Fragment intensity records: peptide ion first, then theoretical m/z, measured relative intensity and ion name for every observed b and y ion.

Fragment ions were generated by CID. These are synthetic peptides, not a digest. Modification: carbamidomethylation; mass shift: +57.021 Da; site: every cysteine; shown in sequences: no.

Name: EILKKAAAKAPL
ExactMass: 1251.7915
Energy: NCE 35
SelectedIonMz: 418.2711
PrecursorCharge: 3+
mz: [229.15,321.20,342.23,385.25,449.30,499.32,505.84,512.83,561.36,570.36]
intensity: [428,285,143,285,428,714,999,285,714,856]
label: ["y2","y7²⁺","b6²⁺","y8²⁺","y9²⁺","y5","y10²⁺","b10²⁺","b11²⁺","y6"]

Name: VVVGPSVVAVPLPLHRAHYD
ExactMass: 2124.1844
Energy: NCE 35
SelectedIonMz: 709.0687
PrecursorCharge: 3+
mz: [298.21,355.23,505.20,539.32,609.82,638.39,659.36,694.88,737.46,744.41,793.94,798.36,808.49,837.46,885.99,907.56,914.50,915.05,964.03,1008.50,1013.57,1218.64]
intensity: [28,56,28,28,98,56,113,113,14,338,70,14,14,56,858,14,605,647,999,14,28,28]
label: ["b3","b4","y4","b6","y10²⁺","b7","y11²⁺","y12²⁺","b8","y13²⁺","y14²⁺","y6","b9","y15²⁺","y16²⁺","b10","y17²⁺","b18²⁺","y18²⁺","y8","y19²⁺","y10"]

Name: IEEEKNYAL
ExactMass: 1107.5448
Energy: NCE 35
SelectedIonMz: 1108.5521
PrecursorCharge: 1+
mz: [372.18,501.22,608.34,629.31,737.38,743.36,866.43,906.42,977.46,995.47]
intensity: [20,140,90,180,90,300,170,829,999,50]
label: ["b3","b4","y5","b5","y6","b6","y7","b7","b8","y8"]

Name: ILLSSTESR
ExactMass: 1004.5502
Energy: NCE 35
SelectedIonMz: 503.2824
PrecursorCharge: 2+
mz: [227.18,262.15,340.26,390.20,391.19,427.29,446.74,492.24,579.27,666.31,744.41,779.39,892.47]
intensity: [380,30,110,70,30,60,20,70,130,400,20,999,40]
label: ["b2","y2","b3","y7²⁺","y3","b4","y8²⁺","y4","y5","y6","b7","y7","y8"]

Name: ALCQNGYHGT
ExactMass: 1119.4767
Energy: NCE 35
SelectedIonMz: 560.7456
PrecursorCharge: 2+
mz: [185.13,314.15,345.16,468.69,473.22,477.21,501.22,525.23,534.23,587.26,648.27,776.33,807.35,936.36,944.40]
intensity: [40,60,120,999,80,50,180,60,190,50,150,160,20,210,10]
label: ["b2","y3","b3","y8²⁺","b4","y4","b9²⁺","y9²⁺","y5","b5","y6","y7","b7","y8","b8"]

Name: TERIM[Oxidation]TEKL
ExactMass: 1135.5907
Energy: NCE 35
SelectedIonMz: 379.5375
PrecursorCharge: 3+
mz: [132.10,194.10,231.10,250.65,260.20,319.16,324.16,387.20,389.24,439.21,453.76,490.29,500.28,503.26,518.28,637.32,647.32,877.41]
intensity: [30,20,120,20,30,40,110,20,20,10,999,180,70,110,549,30,20,20]
label: ["y1","b3²⁺","b2","b4²⁺","y2","y5²⁺","b5²⁺","b3","y3","b7²⁺","y7²⁺","y4","b4","b8²⁺","y8²⁺","y5","b5","b7"]

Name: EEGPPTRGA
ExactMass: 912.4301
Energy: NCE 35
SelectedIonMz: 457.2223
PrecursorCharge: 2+
mz: [147.08,259.09,299.67,303.18,316.11,328.18,384.19,392.70,404.23,412.70,413.17,501.28,598.33,611.27,655.35,767.37,784.39,824.39]
intensity: [160,160,739,460,60,999,30,20,340,260,160,539,120,20,300,20,20,10]
label: ["y2","b2","y6²⁺","y3","b3","y7²⁺","b7²⁺","y8²⁺","y4","b8²⁺","b4","y5","y6","b6","y7","b7","y8","b8"]